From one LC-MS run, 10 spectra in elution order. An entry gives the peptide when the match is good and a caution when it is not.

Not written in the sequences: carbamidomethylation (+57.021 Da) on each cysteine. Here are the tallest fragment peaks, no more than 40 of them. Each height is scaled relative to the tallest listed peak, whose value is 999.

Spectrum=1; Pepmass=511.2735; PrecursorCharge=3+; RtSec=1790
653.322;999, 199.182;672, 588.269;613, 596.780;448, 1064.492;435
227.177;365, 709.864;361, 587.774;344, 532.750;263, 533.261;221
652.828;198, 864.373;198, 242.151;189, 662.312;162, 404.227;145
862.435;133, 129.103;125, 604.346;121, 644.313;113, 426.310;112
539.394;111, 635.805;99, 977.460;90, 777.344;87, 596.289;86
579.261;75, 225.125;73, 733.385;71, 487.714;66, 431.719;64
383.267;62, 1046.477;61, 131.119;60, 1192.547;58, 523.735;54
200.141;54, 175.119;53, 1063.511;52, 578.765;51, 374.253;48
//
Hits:
1) ILIQSDEETQ(+0.98)RAK 99%
Labelled peaks:
| m/z | ion |
|---|---|
| 129.10 | y1-H2O |
| 199.18 | a2 |
| 200.14 | y2-H2O |
| 227.18 | b2 |
| 242.15 | IQ internal |
| 374.25 | y3 |
| 431.72 | y7^2 |
| 532.75 | y9^2 |
| 587.77 | y10-H2O^2 |
| 588.27 | y10-NH3^2 |
| 596.78 | y10^2 |
| 604.35 | y5 |
| 644.31 | y11-H2O^2 |
| 653.32 | y11^2 |
| 709.86 | y12^2 |
| 733.39 | y6 |
| 862.44 | y7 |
| 977.46 | y8 |
| 1046.48 | y9-H2O |
| 1064.49 | y9 |
| 1192.55 | y10 |

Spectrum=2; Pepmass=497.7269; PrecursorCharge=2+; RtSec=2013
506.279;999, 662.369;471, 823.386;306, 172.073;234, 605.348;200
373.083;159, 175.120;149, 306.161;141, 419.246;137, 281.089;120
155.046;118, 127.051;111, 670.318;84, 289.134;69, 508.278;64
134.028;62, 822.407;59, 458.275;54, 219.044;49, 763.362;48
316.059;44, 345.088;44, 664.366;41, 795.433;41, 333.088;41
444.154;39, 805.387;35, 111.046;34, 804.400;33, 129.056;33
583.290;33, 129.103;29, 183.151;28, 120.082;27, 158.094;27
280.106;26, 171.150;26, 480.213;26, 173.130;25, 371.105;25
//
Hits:
1) GN(+0.98)CGVSIMR 98%
Labelled peaks:
| m/z | ion |
|---|---|
| 155.05 | b2-H2O |
| 158.09 | y1-NH3 |
| 175.12 | y1 |
| 289.13 | y2-NH3 |
| 306.16 | y2 |
| 316.06 | b3-NH3 |
| 333.09 | b3 |
| 373.08 | b4-NH3 |
| 419.25 | y3 |
| 506.28 | y4 |
| 605.35 | y5 |
| 662.37 | y6 |
| 822.41 | y7 |

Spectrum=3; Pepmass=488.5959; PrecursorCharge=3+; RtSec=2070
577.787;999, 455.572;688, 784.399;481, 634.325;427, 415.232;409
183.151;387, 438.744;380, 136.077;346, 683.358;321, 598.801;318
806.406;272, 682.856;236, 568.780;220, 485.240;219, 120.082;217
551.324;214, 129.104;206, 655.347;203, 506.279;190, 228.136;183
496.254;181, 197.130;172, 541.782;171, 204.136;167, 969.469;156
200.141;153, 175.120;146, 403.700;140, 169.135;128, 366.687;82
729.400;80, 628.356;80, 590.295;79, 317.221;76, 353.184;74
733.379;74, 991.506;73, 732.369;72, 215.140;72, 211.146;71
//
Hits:
1) VPIYDFTTHSRK 99%
Labelled peaks:
| m/z | ion |
|---|---|
| 120.08 | F immonium |
| 129.10 | y1-H2O |
| 136.08 | Y immonium |
| 169.14 | a2 |
| 197.13 | b2 |
| 438.74 | y7^2 |
| 455.57 | y11^3 |
| 496.25 | y8^2 |
| 568.78 | y9-H2O^2 |
| 577.79 | y9^2 |
| 628.36 | y5 |
| 634.33 | y10^2 |
| 682.86 | y11^2 |
| 683.36 | y11^2 M+1 |
| 729.40 | y6 |
| 991.51 | y8 |

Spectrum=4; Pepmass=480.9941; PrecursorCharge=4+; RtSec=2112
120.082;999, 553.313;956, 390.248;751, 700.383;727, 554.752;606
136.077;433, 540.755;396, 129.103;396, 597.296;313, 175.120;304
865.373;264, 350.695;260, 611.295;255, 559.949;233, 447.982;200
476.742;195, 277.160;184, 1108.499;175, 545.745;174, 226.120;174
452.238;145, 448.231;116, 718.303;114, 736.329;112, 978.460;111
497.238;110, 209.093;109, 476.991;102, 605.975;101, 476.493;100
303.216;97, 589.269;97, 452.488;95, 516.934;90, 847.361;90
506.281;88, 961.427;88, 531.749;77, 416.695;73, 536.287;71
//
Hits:
1) DKETSRDEFIFYSKR 98%
Labelled peaks:
| m/z | ion |
|---|---|
| 120.08 | F immonium |
| 136.08 | Y immonium |
| 175.12 | y1 |
| 226.12 | b2-H2O |
| 277.16 | y4^2 |
| 303.22 | y2 |
| 350.70 | y5^2 |
| 390.25 | y3 |
| 416.70 | b7^2 |
| 452.24 | y14^4 |
| 452.49 | y14^4 M+1 |
| 476.49 | prec-H2O^4 |
| 476.74 | prec-NH3^4 |
| 476.99 | prec-NH3^4 M+1 |
| 516.93 | y12^3 |
| 536.29 | y4-NH3 |
| 545.75 | b9-H2O^2 |
| 553.31 | y4 |
| 554.75 | b9^2 |
| 559.95 | y13^3 |
| 611.30 | b10^2 |
| 700.38 | y5 |
| 961.43 | b8 |
| 1108.50 | b9 |

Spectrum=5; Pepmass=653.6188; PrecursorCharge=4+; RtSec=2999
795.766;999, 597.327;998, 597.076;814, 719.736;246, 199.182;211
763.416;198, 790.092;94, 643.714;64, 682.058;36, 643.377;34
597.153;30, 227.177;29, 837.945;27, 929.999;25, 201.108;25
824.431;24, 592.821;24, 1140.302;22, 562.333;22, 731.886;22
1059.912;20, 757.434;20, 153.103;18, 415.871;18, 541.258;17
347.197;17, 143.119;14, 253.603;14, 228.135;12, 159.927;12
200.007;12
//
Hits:
1) LLPMNDQIRELQTIIRDKTASR 60%
Labelled peaks:
| m/z | ion |
|---|---|
| 199.18 | a2 |
| 227.18 | b2 |
| 562.33 | y5 |
| 597.08 | y20^4 |
| 597.33 | y20^4 M+1 |
| 643.38 | y16^3 |
| 643.71 | y16^3 M+1 |
| 719.74 | y18^3 |
| 763.42 | y19^3 |
| 795.77 | y20^3 |

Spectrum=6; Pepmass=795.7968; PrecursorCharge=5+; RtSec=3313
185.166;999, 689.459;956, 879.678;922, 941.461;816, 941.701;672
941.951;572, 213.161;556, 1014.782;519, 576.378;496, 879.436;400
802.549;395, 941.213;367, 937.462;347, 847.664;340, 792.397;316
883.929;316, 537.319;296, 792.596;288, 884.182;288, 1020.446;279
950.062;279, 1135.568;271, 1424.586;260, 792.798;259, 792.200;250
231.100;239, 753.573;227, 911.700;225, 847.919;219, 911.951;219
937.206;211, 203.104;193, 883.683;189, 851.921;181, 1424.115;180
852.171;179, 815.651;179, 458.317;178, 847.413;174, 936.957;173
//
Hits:
1) VLTEQQQEQAAHNNFNFDHPDAFDFDLIISTLKK picked at isotope +1 45%
Labelled peaks:
| m/z | ion |
|---|---|
| 185.17 | a2 |
| 213.16 | b2 |
| 458.32 | y8^2 |
| 576.38 | y5 |
| 689.46 | y6 |
| 792.20 | prec-NH3^5 |
| 792.40 | prec-NH3^5 M+1 |
| 792.60 | prec-NH3^5 M+2 |
| 792.80 | prec-NH3^5 M+3 |
| 802.55 | y7 |
| 1020.45 | b26^3 |

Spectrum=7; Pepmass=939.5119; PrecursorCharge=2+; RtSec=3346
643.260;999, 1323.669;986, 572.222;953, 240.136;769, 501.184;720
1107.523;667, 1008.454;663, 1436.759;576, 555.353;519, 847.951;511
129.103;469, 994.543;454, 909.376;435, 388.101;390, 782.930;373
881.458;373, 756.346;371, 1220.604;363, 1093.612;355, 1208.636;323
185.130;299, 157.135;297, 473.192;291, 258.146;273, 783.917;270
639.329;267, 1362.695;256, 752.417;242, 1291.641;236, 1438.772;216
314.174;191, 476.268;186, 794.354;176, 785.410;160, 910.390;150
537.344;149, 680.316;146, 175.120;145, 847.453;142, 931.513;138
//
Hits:
1) AIEKIDDVLELYMGIR 99%
Labelled peaks:
| m/z | ion |
|---|---|
| 157.14 | a2 |
| 175.12 | y1 |
| 185.13 | b2 |
| 314.17 | b3 |
| 476.27 | y4 |
| 537.34 | b5-H2O |
| 555.35 | b5 |
| 639.33 | y5 |
| 752.42 | y6 |
| 782.93 | y13^2 |
| 785.41 | b7 |
| 847.45 | y14^2 |
| 881.46 | y7 |
| 994.54 | y8 |
| 1093.61 | y9 |
| 1208.64 | y10 |
| 1323.67 | y11 |
| 1436.76 | y12 |

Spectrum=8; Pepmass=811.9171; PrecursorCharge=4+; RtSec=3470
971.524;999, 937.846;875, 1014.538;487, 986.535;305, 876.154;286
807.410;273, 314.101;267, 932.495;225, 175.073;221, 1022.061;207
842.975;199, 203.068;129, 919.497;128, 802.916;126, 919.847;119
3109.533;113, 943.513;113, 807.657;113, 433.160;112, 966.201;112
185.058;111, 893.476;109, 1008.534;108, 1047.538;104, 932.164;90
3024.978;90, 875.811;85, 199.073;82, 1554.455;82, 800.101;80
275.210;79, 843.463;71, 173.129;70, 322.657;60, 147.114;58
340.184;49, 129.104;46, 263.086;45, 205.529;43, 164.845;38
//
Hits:
1) DSETGENIRQAASSLQQASLKLFEMAYKK picked at isotope +1 85%
Labelled peaks:
| m/z | ion |
|---|---|
| 129.10 | y1-H2O |
| 147.11 | y1 |
| 175.07 | a2 |
| 185.06 | b2-H2O |
| 203.07 | b2 |
| 275.21 | y2 |
| 314.10 | b3-H2O |
| 433.16 | b4 |
| 800.10 | y21^3 |
| 807.41 | prec-NH3^4 |
| 807.66 | prec-NH3^4 M+1 |
| 842.98 | y14^2 |
| 875.81 | y23^3 |
| 937.85 | y25^3 |
| 971.52 | y26^3 |
| 986.54 | y17^2 |
| 1014.54 | y27^3 |
| 1022.06 | y18^2 |

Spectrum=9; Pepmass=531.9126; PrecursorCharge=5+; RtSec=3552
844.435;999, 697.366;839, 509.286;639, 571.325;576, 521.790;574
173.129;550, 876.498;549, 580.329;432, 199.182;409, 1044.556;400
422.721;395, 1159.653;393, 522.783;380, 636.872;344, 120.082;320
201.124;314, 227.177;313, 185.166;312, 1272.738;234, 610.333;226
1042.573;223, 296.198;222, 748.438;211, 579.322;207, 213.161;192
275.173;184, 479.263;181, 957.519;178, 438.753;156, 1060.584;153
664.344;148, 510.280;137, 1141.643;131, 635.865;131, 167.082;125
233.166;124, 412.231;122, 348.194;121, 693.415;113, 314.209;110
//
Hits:
1) VLIEHGVQPSVIILLSLFSTPHGAK 99%
Labelled peaks:
| m/z | ion |
|---|---|
| 120.08 | F immonium |
| 185.17 | a2 |
| 199.18 | LI-CO internal |
| 201.12 | y2-NH3 |
| 213.16 | b2 |
| 227.18 | LI internal |
| 275.17 | y3 |
| 296.20 | LLS-H2O internal |
| 314.21 | LLS internal |
| 348.19 | SLF internal |
| 412.23 | y4 |
| 422.72 | y8^2 |
| 438.75 | b8^2 |
| 479.26 | y9^2 |
| 509.29 | y5 |
| 521.79 | b10-H2O^2 |
| 522.78 | y10^2 |
| 571.33 | b11-H2O^2 |
| 579.32 | y11^2 |
| 580.33 | b11^2 |
| 610.33 | y6 |
| 635.87 | y12^2 |
| 636.87 | b12^2 |
| 693.42 | b13^2 |
| 697.37 | y7 |
| 748.44 | b7 |
| 844.44 | y8 |
| 876.50 | b8 |
| 957.52 | y9 |
| 1042.57 | b10-H2O |
| 1044.56 | y10 |
| 1060.58 | b10 |
| 1141.64 | b11-H2O |
| 1159.65 | b11 |
| 1272.74 | b12 |

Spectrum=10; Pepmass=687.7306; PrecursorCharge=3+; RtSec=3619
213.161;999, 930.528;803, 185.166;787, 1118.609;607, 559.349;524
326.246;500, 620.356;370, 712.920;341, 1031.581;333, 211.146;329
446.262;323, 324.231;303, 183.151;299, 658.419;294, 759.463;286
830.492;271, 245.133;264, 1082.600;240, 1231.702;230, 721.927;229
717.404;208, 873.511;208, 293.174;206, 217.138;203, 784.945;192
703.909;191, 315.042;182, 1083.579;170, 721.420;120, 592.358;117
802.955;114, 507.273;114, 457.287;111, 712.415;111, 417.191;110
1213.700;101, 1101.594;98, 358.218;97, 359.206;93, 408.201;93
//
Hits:
1) VLLMYPILSTGNTVIEAVK 99%
Labelled peaks:
| m/z | ion |
|---|---|
| 183.15 | PI-CO internal |
| 185.17 | a2 |
| 211.15 | PI internal |
| 213.16 | b2 |
| 217.14 | LM-CO internal |
| 245.13 | LM internal |
| 324.23 | PIL internal |
| 326.25 | b3 |
| 358.22 | LLM internal |
| 408.20 | LMY internal |
| 446.26 | y4 |
| 457.29 | b4 |
| 559.35 | y5 |
| 592.36 | a5 |
| 620.36 | b5 |
| 658.42 | y6 |
| 712.42 | y14-H2O^2 |
| 712.92 | y14-NH3^2 |
| 717.40 | b6 |
| 721.42 | y14^2 |
| 759.46 | y7 |
| 802.96 | y15^2 |
| 830.49 | b7 |
| 873.51 | y8 |
| 930.53 | y9 |
| 1031.58 | y10 |
| 1101.59 | y11-NH3 |
| 1118.61 | y11 |
| 1213.70 | y12-H2O |
| 1231.70 | y12 |

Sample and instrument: This one is from Homo sapiens. Proteolytic enzyme: trypsin. The method of fragmentation was HCD.